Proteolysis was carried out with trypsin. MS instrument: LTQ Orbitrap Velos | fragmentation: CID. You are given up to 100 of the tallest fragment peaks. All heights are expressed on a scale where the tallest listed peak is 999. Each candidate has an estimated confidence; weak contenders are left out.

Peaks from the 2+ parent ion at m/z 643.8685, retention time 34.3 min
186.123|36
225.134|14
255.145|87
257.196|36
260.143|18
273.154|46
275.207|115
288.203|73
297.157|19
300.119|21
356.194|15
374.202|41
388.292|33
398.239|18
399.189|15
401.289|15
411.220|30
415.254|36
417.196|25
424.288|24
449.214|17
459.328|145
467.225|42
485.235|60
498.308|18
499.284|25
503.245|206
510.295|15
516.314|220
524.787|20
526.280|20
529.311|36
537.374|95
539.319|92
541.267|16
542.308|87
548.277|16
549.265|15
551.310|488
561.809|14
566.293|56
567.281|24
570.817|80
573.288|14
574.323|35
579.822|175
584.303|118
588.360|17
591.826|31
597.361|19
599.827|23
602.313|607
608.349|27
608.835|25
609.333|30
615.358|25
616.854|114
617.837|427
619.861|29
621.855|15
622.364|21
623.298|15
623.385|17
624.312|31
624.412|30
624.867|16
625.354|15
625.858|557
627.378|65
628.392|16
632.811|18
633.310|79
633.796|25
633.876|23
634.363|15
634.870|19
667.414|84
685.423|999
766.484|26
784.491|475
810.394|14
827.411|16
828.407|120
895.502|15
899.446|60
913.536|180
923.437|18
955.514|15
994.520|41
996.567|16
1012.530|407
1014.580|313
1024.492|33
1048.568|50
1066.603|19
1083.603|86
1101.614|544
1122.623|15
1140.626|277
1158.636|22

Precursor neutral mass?
Take the m/z, subtract 1.00728, multiply what remains by 2, and you get 1285.722 Da.

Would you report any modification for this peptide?
Nope.

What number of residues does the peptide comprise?
It contains 12 residues.

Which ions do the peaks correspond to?
y2 +KK: 275.207
y3 +I: 388.292
y4 +A: 459.328
y6 +PE: 685.423
y7 +V: 784.491
y8 +E: 913.536
y9 +T: 1014.580
y10 +S: 1101.614
y10++: 551.310
y11++ +K: 615.358
b2 +GK: 186.123
b3 +S: 273.154
b4 +T: 374.202
b5 +E: 503.245
b6 +V: 602.313
b8 +PE: 828.407
b9 +A: 899.446
b10 +I: 1012.530
b11 +K: 1140.626
b11++: 570.817
y2-H2O: 257.196
y6-H2O: 667.414
y7-H2O: 766.484
y9-H2O: 996.567
y9-NH3++: 499.284
y10-H2O: 1083.603
y10-H2O++: 542.308
b3-H2O: 255.145
b4-H2O: 356.194
b5-H2O: 485.235
b6-H2O: 584.303
b8-H2O: 810.394
b10-H2O: 994.520
b11-H2O: 1122.623
b11-H2O++: 561.809
int. PEAI: 411.220
int. STEV: 417.196
int. PEAIK: 539.319

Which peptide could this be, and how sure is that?
GKSTEVPEAIKK (99%)

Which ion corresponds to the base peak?
Peak at m/z 685.423, assigned y6: the last 6 residues (PEAIKK), charge 1+.